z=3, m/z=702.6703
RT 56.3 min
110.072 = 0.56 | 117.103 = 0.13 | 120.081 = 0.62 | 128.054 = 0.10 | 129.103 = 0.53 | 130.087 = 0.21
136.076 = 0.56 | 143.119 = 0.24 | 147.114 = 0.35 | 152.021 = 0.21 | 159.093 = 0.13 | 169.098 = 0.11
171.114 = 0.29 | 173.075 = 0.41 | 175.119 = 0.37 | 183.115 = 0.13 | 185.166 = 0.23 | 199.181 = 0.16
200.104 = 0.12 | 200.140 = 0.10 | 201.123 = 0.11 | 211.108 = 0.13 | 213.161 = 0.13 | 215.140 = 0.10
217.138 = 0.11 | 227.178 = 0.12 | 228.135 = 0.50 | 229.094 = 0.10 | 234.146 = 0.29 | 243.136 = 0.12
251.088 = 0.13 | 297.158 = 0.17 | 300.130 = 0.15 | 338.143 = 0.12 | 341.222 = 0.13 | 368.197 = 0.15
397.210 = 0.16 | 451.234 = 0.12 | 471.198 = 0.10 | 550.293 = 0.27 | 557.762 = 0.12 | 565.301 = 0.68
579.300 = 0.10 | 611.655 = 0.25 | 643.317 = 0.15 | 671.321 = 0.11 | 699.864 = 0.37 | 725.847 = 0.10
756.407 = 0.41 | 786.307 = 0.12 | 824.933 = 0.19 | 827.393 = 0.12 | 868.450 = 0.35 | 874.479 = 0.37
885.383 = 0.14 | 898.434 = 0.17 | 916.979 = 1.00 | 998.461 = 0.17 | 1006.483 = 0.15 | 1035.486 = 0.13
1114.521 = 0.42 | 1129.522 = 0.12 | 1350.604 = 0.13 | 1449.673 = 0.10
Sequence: LGGNAMLVDAEHAFDPAYSK
Conf.: 0.99
Mods: none; Elemental formula: C93H140N24O30S; Error: +0.1 ppm; Matched intensity: 44%; Bonds covered: 11 of 19; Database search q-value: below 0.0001; Measured neutral mass: 2104.989 Da
Ions assigned:
ion	m/z
y5	565.301
Imm-F	120.081
Imm-Y	136.076
Imm-H	110.072
y1-H2O	129.103
b3	228.135
b8	756.407
y1	147.114
b2	171.114
y2	234.146
a2	143.119
y1-NH3	130.087
y8	898.434
y3	397.210
GGNA internal	300.130
y12	1350.604
y9	1035.486
y7	827.393
a3	200.140
GGN internal	229.094
HAFD internal	471.198
y13	1449.673

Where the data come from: Proteins were digested with trypsin. Fragmented using HCD.